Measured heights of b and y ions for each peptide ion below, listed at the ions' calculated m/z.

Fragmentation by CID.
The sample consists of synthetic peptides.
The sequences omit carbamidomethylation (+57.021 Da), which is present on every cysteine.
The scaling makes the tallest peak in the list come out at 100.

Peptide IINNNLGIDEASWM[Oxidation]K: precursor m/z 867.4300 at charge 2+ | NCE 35
[294.15, 6] y2;
[341.22, 4] b3;
[441.69, 2] y7++;
[455.26, 4] b4;
[480.23, 11] y3;
[498.23, 3] y8++;
[567.26, 31] y4;
[569.30, 14] b5;
[583.28, 2] y10++;
[638.30, 17] y5;
[640.30, 5] y11++;
[682.39, 18] b6;
[697.32, 3] y12++;
[739.41, 9] b7;
[754.35, 51] y13++;
[767.34, 33] y6;
[810.89, 13] y14++;
[852.49, 7] b8;
[882.37, 61] y7;
[967.52, 8] b9;
[995.45, 14] y8;
[1052.47, 100] y9;
[1096.56, 4] b10;
[1165.56, 33] y10;
[1167.60, 12] b11;
[1254.63, 9] b12;
[1279.60, 15] y11;
[1393.64, 13] y12;
[1440.71, 4] b13;
[1507.68, 9] y13;
[1587.75, 7] b14

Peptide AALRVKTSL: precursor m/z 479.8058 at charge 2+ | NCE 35
[143.08, 3] b2;
[206.64, 1] b4++;
[219.13, 18] y2;
[224.64, 1] y4++;
[256.17, 2] b3;
[256.17, 2] b5++;
[274.18, 1] y5++;
[320.18, 8] y3;
[320.22, 8] b6++;
[370.74, 27] b7++;
[412.27, 18] b4;
[414.26, 33] b8++;
[444.29, 11] y8++;
[448.28, 12] y4;
[511.34, 12] b5;
[547.34, 6] y5;
[639.43, 100] b6;
[703.45, 6] y6;
[740.48, 15] b7;
[816.53, 9] y7;
[827.51, 2] b8;
[887.57, 1] y8

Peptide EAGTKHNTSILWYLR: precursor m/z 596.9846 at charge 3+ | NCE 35
[175.12, 2] y1;
[201.09, 2] b2;
[226.14, 1] y3++;
[244.13, 1] b5++;
[258.11, 1] b3;
[288.20, 5] y2;
[312.66, 1] b6++;
[319.18, 3] y4++;
[359.16, 1] b4;
[369.68, 2] b7++;
[375.72, 12] y5++;
[420.20, 10] b8++;
[432.26, 4] y6++;
[451.27, 37] y3;
[463.72, 10] b9++;
[475.78, 2] y7++;
[487.25, 2] b5;
[520.26, 30] b10++;
[526.30, 1] y8++;
[576.80, 50] b11++;
[583.32, 3] y9++;
[624.31, 2] b6;
[637.35, 100] y4;
[651.85, 11] y10++;
[669.84, 15] b12++;
[715.90, 3] y11++;
[738.35, 1] b7;
[750.43, 84] y5;
[751.38, 41] b13++;
[766.42, 2] y12++;
[794.93, 22] y13++;
[807.92, 4] b14++;
[830.45, 2] y14++;
[839.40, 2] b8;
[863.51, 23] y6;
[926.43, 2] b9;
[950.55, 25] y7;
[1039.52, 3] b10;
[1051.59, 3] y8;
[1152.60, 1] b11;
[1165.64, 1] y9;
[1338.68, 1] b12;
[1430.79, 1] y11

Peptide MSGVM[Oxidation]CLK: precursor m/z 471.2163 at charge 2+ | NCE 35
[147.11, 3] y1;
[219.08, 27] b2;
[260.20, 2] y2;
[276.10, 6] b3;
[284.14, 1] y4++;
[333.67, 1] y5++;
[362.18, 9] y6++;
[375.17, 9] b4;
[405.70, 21] y7++;
[420.23, 10] y3;
[522.21, 4] b5;
[567.26, 38] y4;
[666.33, 8] y5;
[682.24, 3] b6;
[723.35, 100] y6;
[795.32, 9] b7;
[810.38, 67] y7